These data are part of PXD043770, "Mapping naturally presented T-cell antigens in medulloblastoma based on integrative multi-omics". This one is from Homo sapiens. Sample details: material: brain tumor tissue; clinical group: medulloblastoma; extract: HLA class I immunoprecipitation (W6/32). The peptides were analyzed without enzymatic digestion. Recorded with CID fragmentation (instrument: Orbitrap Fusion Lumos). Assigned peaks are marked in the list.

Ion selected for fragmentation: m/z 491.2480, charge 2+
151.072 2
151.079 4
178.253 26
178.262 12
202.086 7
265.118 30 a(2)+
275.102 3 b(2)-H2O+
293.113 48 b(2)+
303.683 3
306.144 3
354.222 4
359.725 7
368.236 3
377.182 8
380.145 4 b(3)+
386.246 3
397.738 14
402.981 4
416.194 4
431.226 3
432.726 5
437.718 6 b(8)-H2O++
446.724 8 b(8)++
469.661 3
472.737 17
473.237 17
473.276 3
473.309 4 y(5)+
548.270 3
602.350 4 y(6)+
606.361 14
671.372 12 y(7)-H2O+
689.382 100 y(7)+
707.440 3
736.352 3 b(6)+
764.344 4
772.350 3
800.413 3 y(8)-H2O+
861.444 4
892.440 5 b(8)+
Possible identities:
#1 YESEKVGVA: 99%
Chemical formula: C43H68N10O16; Calculated mass: 980.4815 Da; Precursor mass error: -0.0 ppm; Protein: Synaptosomal-associated protein 29 (SNAP29, O95721); Residues: 68-76; Organism: Homo sapiens; Residues whose order the peaks leave open: Y1-E2, K5-V6, G7-V8